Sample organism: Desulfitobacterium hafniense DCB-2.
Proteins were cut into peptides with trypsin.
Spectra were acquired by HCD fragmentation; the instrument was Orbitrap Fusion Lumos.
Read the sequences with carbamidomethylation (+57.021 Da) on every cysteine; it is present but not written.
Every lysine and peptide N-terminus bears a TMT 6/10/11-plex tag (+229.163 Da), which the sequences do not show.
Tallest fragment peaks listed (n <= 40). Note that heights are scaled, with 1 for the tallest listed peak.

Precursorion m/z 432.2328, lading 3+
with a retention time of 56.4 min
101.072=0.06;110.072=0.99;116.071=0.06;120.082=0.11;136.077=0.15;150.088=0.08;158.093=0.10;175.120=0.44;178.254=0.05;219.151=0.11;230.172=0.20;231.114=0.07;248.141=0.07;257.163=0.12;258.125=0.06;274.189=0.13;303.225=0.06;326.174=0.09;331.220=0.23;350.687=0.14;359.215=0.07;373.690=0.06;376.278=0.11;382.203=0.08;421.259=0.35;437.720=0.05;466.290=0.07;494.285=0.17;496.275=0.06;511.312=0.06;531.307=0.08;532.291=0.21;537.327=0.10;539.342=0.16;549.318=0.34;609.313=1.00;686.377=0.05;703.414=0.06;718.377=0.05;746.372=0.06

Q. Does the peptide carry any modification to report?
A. Modifications to report: none.

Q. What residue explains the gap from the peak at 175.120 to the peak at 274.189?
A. The residue matching the gap of 99.069 is valine (V), residue mass 99.068.

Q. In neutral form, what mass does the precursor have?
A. Result 1293.677 Da; calc: (m/z − 1.00728) × 3.

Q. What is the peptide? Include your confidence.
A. TYDHQFVR
Probability: 99%

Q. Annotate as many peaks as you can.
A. {"immonium Q": 101.072, "immonium H": 110.072, "immonium F": 120.082, "immonium Y": 136.077, "y1-NH3+": 158.093, "y1+": 175.120, "tag ion": 230.172, "y2-NH3+": 257.163, "y2+": 274.189, "a1+": 303.225, "b1+": 331.220, "b4++": 373.690, "y3+": 421.259, "b5++": 437.720, "a2+": 466.290, "b2+": 494.285, "y4-H2O+": 531.307, "y4-NH3+": 532.291, "y4+": 549.318, "b3+": 609.313, "y5+": 686.377, "a4+": 718.377, "b4+": 746.372}

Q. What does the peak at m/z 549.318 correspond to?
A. The identity of the m/z 549.318 peak is y4+: the last 4 residues (QFVR), charge 1+.